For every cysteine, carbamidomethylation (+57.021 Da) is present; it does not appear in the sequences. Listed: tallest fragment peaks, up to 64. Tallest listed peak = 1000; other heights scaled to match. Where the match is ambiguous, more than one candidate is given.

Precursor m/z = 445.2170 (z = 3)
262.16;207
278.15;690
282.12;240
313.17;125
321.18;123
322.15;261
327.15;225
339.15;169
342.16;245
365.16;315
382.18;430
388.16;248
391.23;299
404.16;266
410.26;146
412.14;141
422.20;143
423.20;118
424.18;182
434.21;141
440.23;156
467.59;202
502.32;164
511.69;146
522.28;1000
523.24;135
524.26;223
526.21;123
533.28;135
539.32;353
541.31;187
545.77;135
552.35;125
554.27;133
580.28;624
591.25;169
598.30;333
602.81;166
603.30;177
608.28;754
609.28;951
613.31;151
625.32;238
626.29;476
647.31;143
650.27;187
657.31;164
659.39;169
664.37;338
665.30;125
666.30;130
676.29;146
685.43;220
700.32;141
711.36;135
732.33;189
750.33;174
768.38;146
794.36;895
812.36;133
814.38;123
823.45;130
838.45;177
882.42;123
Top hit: ENRPEWMIMK
Posterior probability: 0.99
Next best: none close
Modifications: none; Elemental formula: C58H92N16O16S2; Error: -2.0 ppm; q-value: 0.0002; Organism: Flavobacterium johnsoniae; Observed mass: 1332.629 Da; Residues whose order the peaks leave open: R3-E5, M7-I8, M9-K10
Explained peaks:
262.16;207 "?"
278.15;690 "y2"
282.12;240 "?"
313.17;125 "?"
321.18;123 "?"
322.15;261 "?"
327.15;225 "?"
339.15;169 "?"
342.16;245 "?"
365.16;315 "?"
382.18;430 "b3-18"
388.16;248 "?"
391.23;299 "?"
404.16;266 "?"
410.26;146 "?"
412.14;141 "?"
422.20;143 "?"
423.20;118 "?"
424.18;182 "?"
434.21;141 "?"
440.23;156 "?"
467.59;202 "?"
502.32;164 "?"
511.69;146 "?"
522.28;1000 "y4"
523.24;135 "?"
524.26;223 "?"
526.21;123 "?"
533.28;135 "?"
539.32;353 "?"
541.31;187 "?"
545.77;135 "y8^2"
552.35;125 "?"
554.27;133 "?"
580.28;624 "?"
591.25;169 "?"
598.30;333 "?"
602.81;166 "y9^2"
603.30;177 "?"
608.28;754 "b5-18"
609.28;951 "?"
613.31;151 "?"
625.32;238 "?"
626.29;476 "b5"
647.31;143 "?"
650.27;187 "?"
657.31;164 "PEWMI internal"
659.39;169 "?"
664.37;338 "?"
665.30;125 "?"
666.30;130 "?"
676.29;146 "?"
685.43;220 "?"
700.32;141 "?"
711.36;135 "?"
732.33;189 "?"
750.33;174 "?"
768.38;146 "?"
794.36;895 "b6-18"
812.36;133 "b6"
814.38;123 "?"
823.45;130 "?"
838.45;177 "?"
882.42;123 "?"

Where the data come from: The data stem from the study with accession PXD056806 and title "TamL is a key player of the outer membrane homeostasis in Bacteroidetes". Biological source: Flavobacterium johnsoniae. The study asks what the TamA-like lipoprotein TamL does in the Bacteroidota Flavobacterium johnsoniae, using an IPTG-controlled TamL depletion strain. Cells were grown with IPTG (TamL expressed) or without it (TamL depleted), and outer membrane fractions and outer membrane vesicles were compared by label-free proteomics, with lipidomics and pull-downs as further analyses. Experimental condition: medium: CYE medium. The peptides result from digestion with trypsin. Instrument: timsTOF Pro.